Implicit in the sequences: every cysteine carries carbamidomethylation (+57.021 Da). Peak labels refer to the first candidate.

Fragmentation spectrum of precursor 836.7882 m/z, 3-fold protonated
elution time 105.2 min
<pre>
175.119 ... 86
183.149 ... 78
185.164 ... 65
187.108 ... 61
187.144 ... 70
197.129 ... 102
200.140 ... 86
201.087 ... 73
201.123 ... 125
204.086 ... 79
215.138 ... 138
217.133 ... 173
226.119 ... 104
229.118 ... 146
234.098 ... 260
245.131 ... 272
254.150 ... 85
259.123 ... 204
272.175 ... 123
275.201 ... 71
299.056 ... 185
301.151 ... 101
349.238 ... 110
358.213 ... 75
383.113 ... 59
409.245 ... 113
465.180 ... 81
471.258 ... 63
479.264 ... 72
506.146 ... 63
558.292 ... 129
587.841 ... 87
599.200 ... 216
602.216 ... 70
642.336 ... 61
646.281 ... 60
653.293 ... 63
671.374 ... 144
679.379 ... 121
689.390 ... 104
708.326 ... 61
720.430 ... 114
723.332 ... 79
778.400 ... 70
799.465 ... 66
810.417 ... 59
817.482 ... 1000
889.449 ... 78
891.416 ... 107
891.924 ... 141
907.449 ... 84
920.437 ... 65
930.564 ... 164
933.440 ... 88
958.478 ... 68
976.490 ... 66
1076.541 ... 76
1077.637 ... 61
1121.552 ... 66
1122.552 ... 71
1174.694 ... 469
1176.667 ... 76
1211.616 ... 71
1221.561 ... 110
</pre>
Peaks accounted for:
mz,ion
187.144,a2
197.129,b2-18
215.138,b2
358.213,internal LPF
409.245,y7^2+
471.258,internal LPPY
558.292,internal PPYLS
587.841,y10^2+
671.374,b6-18
689.390,b6
720.430,y6
799.465,y7-18
817.482,y7
889.449,b8
930.564,y8
958.478,b9-18
976.490,b9
1077.637,y9
1174.694,y10
1221.561,b11
Interpretation: LTIDFVAESMNLPFLPPYLSLK
Match probability: 0.90
Also possible: nothing close
Modifications: none; Calculated mass: 2507.3386 Da; Precursor mass error: +1.7 ppm; Share of listed intensity explained: 42%; Backbone bonds with an ion: 10 of 21; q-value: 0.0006

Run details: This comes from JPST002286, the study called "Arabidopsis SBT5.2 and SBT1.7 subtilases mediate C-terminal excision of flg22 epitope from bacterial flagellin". Experimental condition: organism: Arabidopsis thaliana; strain: Columbia; material: leaf apoplastic fluid; genotype: wild type; extract: Lys-C/trypsin digest. Enzyme: trypsin. Fragment spectra were generated by HCD and measured on Q Exactive.